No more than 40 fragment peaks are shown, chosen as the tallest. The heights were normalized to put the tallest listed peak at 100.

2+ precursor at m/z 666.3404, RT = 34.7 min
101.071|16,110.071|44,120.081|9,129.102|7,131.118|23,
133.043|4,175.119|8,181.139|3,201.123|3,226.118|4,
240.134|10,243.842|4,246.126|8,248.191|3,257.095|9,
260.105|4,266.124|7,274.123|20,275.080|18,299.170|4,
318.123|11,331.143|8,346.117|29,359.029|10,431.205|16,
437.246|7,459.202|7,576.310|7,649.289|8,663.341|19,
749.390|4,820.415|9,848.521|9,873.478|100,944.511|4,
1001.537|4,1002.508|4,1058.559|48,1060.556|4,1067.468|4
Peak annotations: 175.12 y1 +R, 576.31 y5, 663.34 y6 +S, 873.48 y8 +PL, 437.25 y8++, 944.51 y9 +A, 1001.54 y10 +G, 1058.56 y11 +G, 274.12 b2 +LC(+57.02), 331.14 b3 +G, 459.20 b5 +GA, 246.13 a2, 431.21 a5, 201.12 internal-LS, 226.12 internal-GAP, 275.08 internal-C(+57.02)GG, 346.12 internal-C(+57.02)GGA, 101.07 imm. Q, 133.04 imm. C(cam)
Peptide: LC(+57.02)GGAPLSATTQR
Posterior probability: 0.99
Mods: carbamidomethylation on C2
Molecular formula: C54H94N18O19S
Calculated monoisotopic mass: 1330.6663 Da
Precursor error: -0.1 ppm
Share of listed intensity explained: 63%
Bond coverage: 7 of 12
Protein's organism: Homo sapiens
Measured neutral mass: 1330.666 Da
Residues the ladder does not order: L1-C2, P6-L7, A9-Q12

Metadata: Source species: Homo sapiens. The peptide ions were fragmented by HCD.